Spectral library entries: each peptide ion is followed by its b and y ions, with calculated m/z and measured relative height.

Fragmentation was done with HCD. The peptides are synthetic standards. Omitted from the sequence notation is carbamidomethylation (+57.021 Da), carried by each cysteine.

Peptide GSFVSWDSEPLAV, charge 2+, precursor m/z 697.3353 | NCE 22
[118.086,36] (y1)
[189.123,74] (y2)
[292.129,34] (b3)
[302.207,10] (y3)
[391.198,56] (b4)
[399.260,100] (y4)
[478.230,21] (b5)
[664.309,34] (b6)
[730.362,27] (y7)
[779.336,10] (b7)
[916.441,12] (y8)
[995.411,36] (b9)
[1003.473,32] (y9)
[1205.547,47] (b11)
[1276.584,22] (b12)

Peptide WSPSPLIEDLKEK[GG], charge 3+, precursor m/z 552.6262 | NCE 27
[131.081,4] (y1^2+)
[261.156,17] (y1)
[274.119,34] (b2)
[390.198,8] (y2)
[438.227,5] (y6^2+)
[518.293,8] (y3)
[555.256,8] (b5)
[599.838,53] (y9^2+)
[631.377,13] (y4)
[643.354,20] (y10^2+)
[668.340,34] (b6)
[691.880,100] (y11^2+)
[735.396,22] (y12^2+)
[746.404,50] (y5)
[781.424,16] (b7)
[875.447,58] (y6)
[988.531,16] (y7)
[1198.668,9] (y9)

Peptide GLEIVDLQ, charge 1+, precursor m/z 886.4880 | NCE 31
[147.076,17] (y1)
[171.113,40] (b2)
[260.160,14] (y2)
[300.155,100] (b3)
[375.187,4] (y3)
[413.239,43] (b4)
[474.256,5] (y4)
[512.308,9] (b5)
[627.335,17] (b6)
[740.419,4] (b7)

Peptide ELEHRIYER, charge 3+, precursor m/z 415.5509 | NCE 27
[175.119,10] (y1)
[243.134,4] (b2)
[304.162,4] (y2)
[368.709,39] (y5^2+)
[437.238,100] (y6^2+)
[467.225,15] (y3)
[501.759,94] (y7^2+)
[535.767,3] (b8^2+)
[558.301,22] (y8^2+)
[580.309,10] (y4)